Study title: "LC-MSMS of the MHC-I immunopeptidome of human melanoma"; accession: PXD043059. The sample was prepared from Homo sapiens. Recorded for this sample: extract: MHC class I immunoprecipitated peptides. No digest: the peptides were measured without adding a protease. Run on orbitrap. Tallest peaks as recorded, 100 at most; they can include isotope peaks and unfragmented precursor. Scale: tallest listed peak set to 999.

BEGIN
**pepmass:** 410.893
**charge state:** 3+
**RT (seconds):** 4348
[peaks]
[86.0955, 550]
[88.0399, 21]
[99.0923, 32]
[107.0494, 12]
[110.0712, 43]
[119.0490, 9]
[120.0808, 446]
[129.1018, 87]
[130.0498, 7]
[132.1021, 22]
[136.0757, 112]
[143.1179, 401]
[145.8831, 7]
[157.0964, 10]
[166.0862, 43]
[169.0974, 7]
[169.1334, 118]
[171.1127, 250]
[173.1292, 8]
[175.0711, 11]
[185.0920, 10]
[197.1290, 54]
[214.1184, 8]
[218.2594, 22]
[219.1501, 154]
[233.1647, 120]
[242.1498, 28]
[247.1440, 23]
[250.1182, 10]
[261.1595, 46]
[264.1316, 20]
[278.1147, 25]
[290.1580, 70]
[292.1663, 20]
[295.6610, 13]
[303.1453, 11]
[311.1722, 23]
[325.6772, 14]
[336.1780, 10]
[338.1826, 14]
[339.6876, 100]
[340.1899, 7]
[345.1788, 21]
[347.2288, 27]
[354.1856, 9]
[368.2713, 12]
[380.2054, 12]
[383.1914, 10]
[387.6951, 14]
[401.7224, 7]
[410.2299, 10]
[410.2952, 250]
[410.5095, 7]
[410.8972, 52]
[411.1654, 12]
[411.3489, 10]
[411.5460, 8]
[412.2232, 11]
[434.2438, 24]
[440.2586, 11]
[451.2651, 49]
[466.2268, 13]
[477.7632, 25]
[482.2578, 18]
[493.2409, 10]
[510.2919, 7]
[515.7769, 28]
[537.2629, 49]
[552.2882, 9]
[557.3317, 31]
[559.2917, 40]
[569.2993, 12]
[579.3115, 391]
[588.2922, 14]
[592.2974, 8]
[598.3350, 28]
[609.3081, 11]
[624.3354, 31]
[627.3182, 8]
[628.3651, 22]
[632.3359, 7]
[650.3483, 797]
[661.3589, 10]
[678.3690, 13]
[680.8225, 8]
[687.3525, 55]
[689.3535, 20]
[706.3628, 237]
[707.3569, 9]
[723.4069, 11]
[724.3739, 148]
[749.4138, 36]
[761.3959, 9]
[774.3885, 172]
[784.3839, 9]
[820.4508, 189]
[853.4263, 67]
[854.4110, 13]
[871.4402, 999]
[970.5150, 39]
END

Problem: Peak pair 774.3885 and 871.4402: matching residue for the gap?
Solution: Difference 97.0517, in line with proline (P) (residue mass 97.0528).

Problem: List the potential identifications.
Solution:
1. IFVPSVREHF (confidence 99%)

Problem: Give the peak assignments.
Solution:
| m/z | ion |
|---|---|
| 86.0955 | imm L/I |
| 110.0712 | imm H |
| 120.0808 | imm F |
| 157.0964 | internal-PS-CO |
| 166.0862 | y1 |
| 169.1334 | internal-VP-CO |
| 185.0920 | internal-PS |
| 197.1290 | internal-VP |
| 219.1501 | internal-FV-CO |
| 233.1647 | a2 |
| 247.1440 | internal-FV |
| 261.1595 | b2 |
| 303.1453 | y2 |
| 387.6951 | y6^2+ |
| 440.2586 | internal-PSVR |
| 559.2917 | y9^2+ |
| 569.2993 | internal-PSVRE |
| 588.2922 | y4 |
| 687.3525 | y5 |
| 706.3628 | internal-PSVREH |
| 774.3885 | y6 |
| 853.4263 | y7-H2O |
| 854.4110 | y7-NH3 |
| 871.4402 | y7 |
| 970.5150 | y8 |

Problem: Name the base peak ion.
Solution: mz=871.4402; ion=y7; description=the last 7 residues (PSVREHF), charge 1+